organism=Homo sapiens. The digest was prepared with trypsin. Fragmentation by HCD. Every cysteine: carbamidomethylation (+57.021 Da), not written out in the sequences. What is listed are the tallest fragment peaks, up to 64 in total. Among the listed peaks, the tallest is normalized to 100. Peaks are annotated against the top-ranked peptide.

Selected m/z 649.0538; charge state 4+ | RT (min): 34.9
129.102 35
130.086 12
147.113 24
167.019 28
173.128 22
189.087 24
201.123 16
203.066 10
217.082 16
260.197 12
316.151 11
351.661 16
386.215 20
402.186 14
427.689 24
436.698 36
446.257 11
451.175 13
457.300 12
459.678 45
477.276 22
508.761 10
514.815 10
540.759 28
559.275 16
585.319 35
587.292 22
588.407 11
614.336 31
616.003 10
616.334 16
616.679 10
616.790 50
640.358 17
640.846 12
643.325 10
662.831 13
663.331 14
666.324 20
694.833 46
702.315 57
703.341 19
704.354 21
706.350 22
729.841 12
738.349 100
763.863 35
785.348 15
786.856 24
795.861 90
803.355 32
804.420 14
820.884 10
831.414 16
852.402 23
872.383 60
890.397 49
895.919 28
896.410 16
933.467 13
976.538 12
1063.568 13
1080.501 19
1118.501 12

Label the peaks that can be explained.
y1 147.113; y4 477.276; y5 614.336; y9^2+ 559.275; y10^2+ 616.790; y11^2+ 666.324; y12^2+ 694.833; y13^2+ 738.349; y14^2+ 795.861; y15^2+ 852.402; y16^2+ 895.919; b3 386.215; b5 587.292; b6 702.315; b6^2+ 351.661; b7^2+ 402.186; b8 890.397; b10 1118.501; y1-18 129.102; y1-17 130.086; y12-64^2+ 662.831; y13-64^2+ 706.350; y13-17^2+ 729.841; y14-64^2+ 763.863; y14-18^2+ 786.856; b7-18 785.348; b8-18 872.383; b8-18^2+ 436.698; int. SL-28 173.128; int. TS 189.087; int. SL 201.123; int. DS 203.066; int. DT 217.082; int. SLD 316.151; y12-64^2+ M+1 663.331

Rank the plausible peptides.
RTQSNDTSLDSGVDM(ox)NELHSSRK (confidence 0.99)

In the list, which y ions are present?
y1, y4, y5, y9, y10, y11, y12, y13, y14, y15 and y16.

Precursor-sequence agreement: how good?
Referenced to the computed m/z of 649.0531, the error is +1.0 ppm.